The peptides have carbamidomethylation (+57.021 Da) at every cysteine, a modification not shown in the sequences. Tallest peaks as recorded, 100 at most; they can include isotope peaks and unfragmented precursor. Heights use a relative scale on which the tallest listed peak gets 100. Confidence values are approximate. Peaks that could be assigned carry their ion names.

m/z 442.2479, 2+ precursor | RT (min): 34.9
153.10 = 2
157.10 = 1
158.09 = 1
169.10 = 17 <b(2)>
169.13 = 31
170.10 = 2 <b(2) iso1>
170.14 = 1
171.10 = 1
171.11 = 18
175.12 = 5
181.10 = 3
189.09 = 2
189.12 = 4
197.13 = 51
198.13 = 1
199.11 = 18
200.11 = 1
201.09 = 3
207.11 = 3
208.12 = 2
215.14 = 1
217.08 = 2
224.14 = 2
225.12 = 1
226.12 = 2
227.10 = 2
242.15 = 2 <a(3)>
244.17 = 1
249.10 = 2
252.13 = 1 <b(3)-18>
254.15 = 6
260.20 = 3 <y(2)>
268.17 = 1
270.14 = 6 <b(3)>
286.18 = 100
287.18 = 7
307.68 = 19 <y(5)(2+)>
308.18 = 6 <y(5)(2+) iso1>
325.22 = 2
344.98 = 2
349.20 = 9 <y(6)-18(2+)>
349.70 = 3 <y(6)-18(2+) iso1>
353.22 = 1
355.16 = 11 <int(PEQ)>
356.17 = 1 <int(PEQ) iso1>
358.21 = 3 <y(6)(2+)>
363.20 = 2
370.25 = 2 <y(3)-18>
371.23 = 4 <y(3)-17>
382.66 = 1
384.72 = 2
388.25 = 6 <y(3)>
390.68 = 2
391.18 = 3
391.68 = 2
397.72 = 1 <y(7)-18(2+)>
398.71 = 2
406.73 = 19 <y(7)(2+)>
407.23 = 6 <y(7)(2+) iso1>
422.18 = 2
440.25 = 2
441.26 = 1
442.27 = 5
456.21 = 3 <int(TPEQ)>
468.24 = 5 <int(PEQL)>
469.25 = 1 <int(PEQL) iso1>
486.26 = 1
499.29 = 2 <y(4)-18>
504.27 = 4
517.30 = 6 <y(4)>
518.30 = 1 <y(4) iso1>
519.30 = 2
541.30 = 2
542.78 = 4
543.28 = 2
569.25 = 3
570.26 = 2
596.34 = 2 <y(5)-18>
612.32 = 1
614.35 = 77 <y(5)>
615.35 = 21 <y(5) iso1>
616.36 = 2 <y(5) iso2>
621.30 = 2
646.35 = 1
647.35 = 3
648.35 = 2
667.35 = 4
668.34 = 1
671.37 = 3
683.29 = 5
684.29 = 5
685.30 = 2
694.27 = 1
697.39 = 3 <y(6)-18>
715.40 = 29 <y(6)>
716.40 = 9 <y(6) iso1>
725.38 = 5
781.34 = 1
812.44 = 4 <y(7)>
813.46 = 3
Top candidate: APTPEQLK [99%]
PTMs: none | Molecular formula: C39H66N10O13 | Source protein: SoxAX cytochrome complex subunit A (aq_1807, O67673) | Precursor neutral mass: 882.481 Da | Order taken from the database: L7-K8

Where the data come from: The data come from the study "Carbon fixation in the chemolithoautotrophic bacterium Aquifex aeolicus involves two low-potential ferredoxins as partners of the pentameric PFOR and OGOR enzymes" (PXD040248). The sample under study is from Aquifex aeolicus. Recorded for this sample: strain: VF5; material: cells; medium: SME mineral medium with thiosulfate under H2/CO2; time: late exponential phase; extract: total protein extract (5% SDS), S-Trap digestion. The protein sample was treated with trypsin for digestion. Which instrument and fragmentation? Q Exactive and HCD.